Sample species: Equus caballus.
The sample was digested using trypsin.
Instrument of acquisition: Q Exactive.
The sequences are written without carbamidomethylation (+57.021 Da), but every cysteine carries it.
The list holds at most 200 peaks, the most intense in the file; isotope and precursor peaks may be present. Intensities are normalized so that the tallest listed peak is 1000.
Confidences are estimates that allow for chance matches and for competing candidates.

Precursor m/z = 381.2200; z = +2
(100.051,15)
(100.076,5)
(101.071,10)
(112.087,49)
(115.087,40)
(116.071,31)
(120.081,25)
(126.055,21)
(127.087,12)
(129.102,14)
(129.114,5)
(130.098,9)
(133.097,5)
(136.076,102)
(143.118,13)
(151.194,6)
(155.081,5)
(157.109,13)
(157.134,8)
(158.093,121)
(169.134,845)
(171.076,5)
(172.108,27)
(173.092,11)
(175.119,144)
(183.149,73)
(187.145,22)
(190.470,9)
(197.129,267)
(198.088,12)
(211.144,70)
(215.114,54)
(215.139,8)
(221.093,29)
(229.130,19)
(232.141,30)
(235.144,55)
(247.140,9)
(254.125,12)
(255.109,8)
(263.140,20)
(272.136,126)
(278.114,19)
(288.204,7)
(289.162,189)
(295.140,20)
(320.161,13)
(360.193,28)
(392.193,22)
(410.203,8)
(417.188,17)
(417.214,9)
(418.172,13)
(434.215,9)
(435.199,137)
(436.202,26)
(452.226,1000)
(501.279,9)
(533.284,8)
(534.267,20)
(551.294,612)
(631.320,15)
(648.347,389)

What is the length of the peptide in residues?
7 amino acid residues.

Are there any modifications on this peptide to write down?
No modification to report.

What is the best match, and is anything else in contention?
{"IPVYGGR": "99%"}

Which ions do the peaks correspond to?
175.119 (y1), 232.141 (y2), 289.162 (y3), 452.226 (y4), 551.294 (y5), 648.347 (y6), 211.144 (b2), 157.109 (y1-H2O), 158.093 (y1-NH3), 215.114 (y2-NH3), 272.136 (y3-NH3), 434.215 (y4-H2O), 435.199 (y4-NH3), 534.267 (y5-NH3), 631.320 (y6-NH3), 183.149 (a2), 169.134 (PV-CO internal), 197.129 (PV internal), 221.093 (YG internal), 235.144 (VY-CO internal), 263.140 (VY internal), 278.114 (YGG internal), 320.161 (VYG internal), 360.193 (PVY internal), 417.214 (PVYG internal), 112.087 (imm R-NH3), 129.114 (imm R), 136.076 (imm Y), 436.202 (y4-NH3 iso1)